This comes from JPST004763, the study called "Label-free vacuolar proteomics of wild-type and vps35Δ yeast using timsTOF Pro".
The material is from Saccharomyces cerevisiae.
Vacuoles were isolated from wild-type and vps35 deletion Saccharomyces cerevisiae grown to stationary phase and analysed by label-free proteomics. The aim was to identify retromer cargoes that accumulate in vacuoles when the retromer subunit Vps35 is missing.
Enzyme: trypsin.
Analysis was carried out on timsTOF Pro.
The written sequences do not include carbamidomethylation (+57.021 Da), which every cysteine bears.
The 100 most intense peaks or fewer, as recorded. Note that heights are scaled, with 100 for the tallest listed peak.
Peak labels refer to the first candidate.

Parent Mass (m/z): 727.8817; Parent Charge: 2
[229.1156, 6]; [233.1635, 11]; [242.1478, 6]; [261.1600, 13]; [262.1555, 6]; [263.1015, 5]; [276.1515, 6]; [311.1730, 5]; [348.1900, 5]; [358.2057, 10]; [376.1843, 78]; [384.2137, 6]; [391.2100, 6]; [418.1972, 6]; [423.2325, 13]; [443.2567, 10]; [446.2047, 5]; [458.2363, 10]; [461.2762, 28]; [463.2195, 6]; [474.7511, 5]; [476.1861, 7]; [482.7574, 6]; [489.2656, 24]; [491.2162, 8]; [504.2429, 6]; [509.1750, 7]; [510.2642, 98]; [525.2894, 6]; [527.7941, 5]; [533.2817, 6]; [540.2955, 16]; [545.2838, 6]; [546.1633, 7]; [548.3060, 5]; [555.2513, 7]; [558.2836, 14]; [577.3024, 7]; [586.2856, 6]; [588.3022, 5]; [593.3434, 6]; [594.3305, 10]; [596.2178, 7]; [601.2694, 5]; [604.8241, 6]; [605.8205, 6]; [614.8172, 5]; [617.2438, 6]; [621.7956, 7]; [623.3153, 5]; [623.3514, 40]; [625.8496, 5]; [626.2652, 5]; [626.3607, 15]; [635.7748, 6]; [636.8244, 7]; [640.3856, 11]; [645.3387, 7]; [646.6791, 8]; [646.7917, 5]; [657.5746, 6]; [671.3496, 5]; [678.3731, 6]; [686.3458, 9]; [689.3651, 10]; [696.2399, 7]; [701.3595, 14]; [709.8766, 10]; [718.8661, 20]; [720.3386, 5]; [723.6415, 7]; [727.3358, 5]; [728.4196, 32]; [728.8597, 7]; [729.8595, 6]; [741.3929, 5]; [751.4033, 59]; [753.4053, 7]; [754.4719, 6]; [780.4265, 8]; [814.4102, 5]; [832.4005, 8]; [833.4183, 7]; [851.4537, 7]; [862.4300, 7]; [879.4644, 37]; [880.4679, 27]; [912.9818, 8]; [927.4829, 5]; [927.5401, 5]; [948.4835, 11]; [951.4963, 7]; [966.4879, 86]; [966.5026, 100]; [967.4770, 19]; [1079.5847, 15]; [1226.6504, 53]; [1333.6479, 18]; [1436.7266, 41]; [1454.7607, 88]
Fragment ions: y3 = 423.2325, y4 = 510.2642, y5 = 623.3514, y6 = 751.4033, y7 = 879.4644, y8 = 966.5026, y9 = 1079.5847, y9(2+) = 540.2955, y10 = 1226.6504, y11(2+) = 671.3496, b2 = 229.1156, b3 = 376.1843, b4 = 489.2656, b7 = 832.4005, y7-17 = 862.4300, y8-18 = 948.4835, y8-18(2+) = 474.7511, y10-18(2+) = 604.8241, b5-18 = 558.2836, b6-18 = 686.3458, b7-18 = 814.4102, b8-18 = 927.4829, a3 = 348.1900, a4 = 461.2762, parent-18(2+) = 718.8661, parent = 1454.7607, internal FI-28 = 233.1635, internal QL = 242.1478, internal FI = 261.1600, internal DF = 263.1015, internal DFIS = 463.2195, y7 isotope = 880.4679
Top candidate: IDFISQQLSTFR - very strong, 99%
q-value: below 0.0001 | Protein match: Peroxisomal membrane protein PEX25 (PEX25, Q02969) | Residues: 157-168 | Species: Saccharomyces cerevisiae | Neutral mass: 1453.749 Da | Residues the ladder does not order: T10-R12